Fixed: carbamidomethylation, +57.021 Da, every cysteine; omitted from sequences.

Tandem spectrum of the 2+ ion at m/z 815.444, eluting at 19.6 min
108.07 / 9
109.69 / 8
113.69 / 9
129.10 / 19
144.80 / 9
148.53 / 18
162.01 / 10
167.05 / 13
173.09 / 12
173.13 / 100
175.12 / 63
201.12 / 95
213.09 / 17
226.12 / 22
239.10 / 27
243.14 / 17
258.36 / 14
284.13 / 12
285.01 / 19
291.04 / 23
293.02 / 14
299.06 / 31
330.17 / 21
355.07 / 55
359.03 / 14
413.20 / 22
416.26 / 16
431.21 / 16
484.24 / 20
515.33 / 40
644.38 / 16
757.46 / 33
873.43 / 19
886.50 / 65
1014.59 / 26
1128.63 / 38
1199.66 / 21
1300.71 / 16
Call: SLETANKELEVQIR (prob. 99%)
PTMs: none; Chemical formula: C69H120N20O25; Share of listed intensity explained: 66%; Bonds covered: 11 of 13; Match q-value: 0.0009; Precursor neutral mass: 1628.873 Da
Marked peaks:
* 173.13 = a2
* 201.12 = b2
* 886.50 = y7
* 175.12 = y1
* 515.33 = y4
* 1128.63 = y9
* 757.46 = y6
* 1014.59 = y8
* 413.20 = b4-H2O
* 330.17 = b3
* 1199.66 = y10
* 484.24 = b5-H2O
* 873.43 = b8
* 243.14 = internal-NK
* 416.26 = y3
* 431.21 = b4
* 644.38 = y5
* 1300.71 = y11
* 173.09 = internal-TA

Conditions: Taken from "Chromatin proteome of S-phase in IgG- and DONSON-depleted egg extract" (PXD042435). The analysed material came from Xenopus laevis. Chromatin isolated, run 1 cm on 5-20% gradient gel, cut into 10 bands, in-gel trypsin digestion, nano LC-MS/MS 30 min gradient on Orbitrap Fusion Lumos, data-dependent acquisition. The sample: material: egg extract replicating chromatin; fraction: band 08. Digestion: trypsin. The experiment used Orbitrap Fusion Lumos as its mass spectrometer.